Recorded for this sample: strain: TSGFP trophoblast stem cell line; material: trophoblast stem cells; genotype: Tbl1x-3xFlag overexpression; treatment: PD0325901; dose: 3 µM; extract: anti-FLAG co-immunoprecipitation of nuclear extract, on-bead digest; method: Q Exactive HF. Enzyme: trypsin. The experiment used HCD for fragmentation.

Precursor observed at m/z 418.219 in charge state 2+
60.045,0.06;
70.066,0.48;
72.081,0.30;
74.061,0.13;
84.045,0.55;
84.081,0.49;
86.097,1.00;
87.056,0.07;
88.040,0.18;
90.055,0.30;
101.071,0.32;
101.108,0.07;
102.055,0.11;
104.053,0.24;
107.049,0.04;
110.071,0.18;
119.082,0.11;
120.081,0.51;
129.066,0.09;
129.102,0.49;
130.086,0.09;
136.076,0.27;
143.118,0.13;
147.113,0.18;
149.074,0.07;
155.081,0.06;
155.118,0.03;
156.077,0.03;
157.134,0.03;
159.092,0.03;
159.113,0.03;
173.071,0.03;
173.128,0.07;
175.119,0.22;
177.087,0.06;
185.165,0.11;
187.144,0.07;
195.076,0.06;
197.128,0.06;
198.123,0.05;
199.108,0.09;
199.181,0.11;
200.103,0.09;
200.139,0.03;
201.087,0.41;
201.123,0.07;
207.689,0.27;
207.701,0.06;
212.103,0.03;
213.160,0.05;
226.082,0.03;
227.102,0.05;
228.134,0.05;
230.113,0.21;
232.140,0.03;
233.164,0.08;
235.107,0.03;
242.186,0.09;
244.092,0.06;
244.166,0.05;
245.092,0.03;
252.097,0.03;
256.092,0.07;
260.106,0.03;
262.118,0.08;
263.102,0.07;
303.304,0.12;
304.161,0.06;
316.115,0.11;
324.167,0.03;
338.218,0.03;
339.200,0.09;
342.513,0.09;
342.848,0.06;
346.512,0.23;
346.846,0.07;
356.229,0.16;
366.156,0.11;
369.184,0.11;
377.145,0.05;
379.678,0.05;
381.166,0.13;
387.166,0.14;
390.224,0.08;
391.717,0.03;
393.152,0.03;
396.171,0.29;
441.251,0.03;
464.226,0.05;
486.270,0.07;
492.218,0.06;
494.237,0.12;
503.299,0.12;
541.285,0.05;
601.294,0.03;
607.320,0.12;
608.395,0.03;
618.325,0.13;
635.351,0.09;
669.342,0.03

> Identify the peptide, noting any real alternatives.
KLNFDQA
Probability correct: 0.95
Next best: -

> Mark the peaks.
{"y1+": 90.055, "b2+": 242.186, "b3+": 356.229, "b4+": 503.299, "b5+": 618.325, "y2-H2O+": 200.103, "y2-NH3+": 201.087, "y3-NH3+": 316.115, "b3-H2O+": 338.218, "b3-NH3+": 339.200, "b4-NH3+": 486.270, "b5-NH3+": 601.294, "a1+": 101.108, "internal-NFD": 377.145, "Q-NH3 immonium": 84.045, "K-NH3 immonium": 84.081, "L/I immonium": 86.097, "N immonium": 87.056, "D immonium": 88.040, "Q immonium": 101.071, "F immonium": 120.081}

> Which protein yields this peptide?
BPTF-associated chromatin complex component 1 (Bacc1, Q9DCT6), residues 165 to 171.

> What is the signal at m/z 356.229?
At m/z 356.229: b3+, corresponding to the first 3 residues (KLN), charge 1+.

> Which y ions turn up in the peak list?
y1.